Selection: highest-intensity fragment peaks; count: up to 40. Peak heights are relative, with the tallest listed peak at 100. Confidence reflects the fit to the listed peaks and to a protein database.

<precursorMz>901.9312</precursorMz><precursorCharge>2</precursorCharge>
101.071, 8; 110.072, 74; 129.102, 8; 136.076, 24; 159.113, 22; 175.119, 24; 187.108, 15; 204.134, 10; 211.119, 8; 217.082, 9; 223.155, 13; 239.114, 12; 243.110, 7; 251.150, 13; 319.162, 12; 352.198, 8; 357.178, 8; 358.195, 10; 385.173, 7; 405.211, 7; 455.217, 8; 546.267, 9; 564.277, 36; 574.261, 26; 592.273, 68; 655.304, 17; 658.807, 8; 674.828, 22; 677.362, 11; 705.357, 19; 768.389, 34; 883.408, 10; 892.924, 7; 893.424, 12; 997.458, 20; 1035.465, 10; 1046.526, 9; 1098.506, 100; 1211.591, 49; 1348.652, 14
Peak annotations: 175.119: y1; 405.211: y3; 655.304: y5; 768.389: y6; 883.408: y7; 997.458: y8; 1098.506: y9; 1211.591: y10; 1348.652: y11; 674.828: y11^2; 455.217: b4; 592.273: b5; 705.357: b6; 1035.465: b9; 574.261: b5-H2O; 564.277: a5; 677.362: a6; 892.924: parent-H2O^2; 893.424: parent-NH3^2; 211.119: internal-TH-CO; 223.155: internal-HI-CO; 239.114: internal-TH; 251.150: internal-HI; 352.198: internal-LTH; 101.071: immonium Q; 110.072: immonium H; 136.076: immonium Y
Top candidate: [Gln->pyro-Glu]-QELTHITNDISYTER [confident, 99%]
Formula: C77H119N21O29; Share of listed intensity explained: 83%; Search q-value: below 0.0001; Precursor neutral mass: 1801.848 Da; Order not shown by the fragments: Q1-T4, S11-Y12, T13-E14

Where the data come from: The sample material stems from Drosophila melanogaster. The enzyme used for digestion was trypsin. How were the spectra acquired? On Q Exactive, using HCD.